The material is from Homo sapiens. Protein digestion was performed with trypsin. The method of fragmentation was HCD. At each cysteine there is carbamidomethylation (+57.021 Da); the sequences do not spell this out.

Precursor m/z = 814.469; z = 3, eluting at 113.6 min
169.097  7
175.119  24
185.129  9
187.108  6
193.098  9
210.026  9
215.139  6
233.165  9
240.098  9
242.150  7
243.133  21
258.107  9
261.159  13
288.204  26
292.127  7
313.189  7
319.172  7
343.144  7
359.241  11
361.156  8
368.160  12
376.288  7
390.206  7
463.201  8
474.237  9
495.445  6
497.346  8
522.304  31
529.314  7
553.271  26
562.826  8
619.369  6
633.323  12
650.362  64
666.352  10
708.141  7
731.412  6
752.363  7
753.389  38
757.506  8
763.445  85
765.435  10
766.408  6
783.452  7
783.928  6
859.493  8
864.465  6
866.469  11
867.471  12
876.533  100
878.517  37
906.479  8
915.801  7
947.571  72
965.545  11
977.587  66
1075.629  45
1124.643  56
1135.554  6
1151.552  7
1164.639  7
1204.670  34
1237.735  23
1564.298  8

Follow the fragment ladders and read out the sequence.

Neutral precursor mass: 2440.385 Da, from m/z 814.469 at charge 3+.

Reading from the C-terminal end, the y series starts at water plus a proton (19.018):
y1 175.119: +156.101 = R
y2 288.204: +113.085 = L/I
y3 359.241: +71.037 = A
y4 522.304: +163.063 = Y
y5 650.362: +128.058 = Q
y6 763.445: +113.083 = L/I
y7 876.533: +113.088 = L/I
y8 947.571: +71.038 = A
y9 1075.629: +128.058 = Q
y10 1204.670: +129.041 = E
Whole peptide (MH+) minus the last y ion: 1236.72 = an unread stretch

The b series goes from the N-terminus, and its starting value is a proton (1.007):
b? 368.160: +367.153 = an unread stretch
b? 666.352: +298.192 = an unread stretch
b? 765.435: +99.083 = V
b? 878.517: +113.082 = L/I
b? 977.587: +99.070 = V
b? 1124.643: +147.056 = F
b? 1237.735: +113.092 = L/I

What the steps support is (367.153 Da)(298.192 Da)VLVFLEQALLQYALR; they leave the rest open. Mass does not tell L from I, so L stands for either.

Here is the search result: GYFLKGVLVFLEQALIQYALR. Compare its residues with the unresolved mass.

- GYF: calculated 367.153, observed 367.153
- LKG: calculated 298.200, observed 298.192
Peptide mass: 2440.388 Da (calculated).

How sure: 99%
Interpreted peaks: y1 at 175.119 | int. AL at 185.129 | a2 at 193.098 | int. LE-28 at 215.139 | int. FL-28 at 233.165 | int. EQ-18 at 240.098 | int. IQ at 242.150 | int. LE at 243.133 | int. EQ at 258.107 | int. FL at 261.159 | y2 at 288.204 | int. QY at 292.127 | int. QAL at 313.189 | y3 at 359.241 | b3 at 368.160 | int. FLE at 390.206 | y4 at 522.304 | b10^2 at 562.826 | b11^2 at 619.369 | y5 at 650.362 | b6 at 666.352 | y6 at 763.445 | b7 at 765.435 | b14^2 at 783.452 | y7-17 at 859.493 | y7 at 876.533 | b8 at 878.517 | y8 at 947.571 | b9 at 977.587 | y9 at 1075.629 | b10 at 1124.643 | y10 at 1204.670 | b11 at 1237.735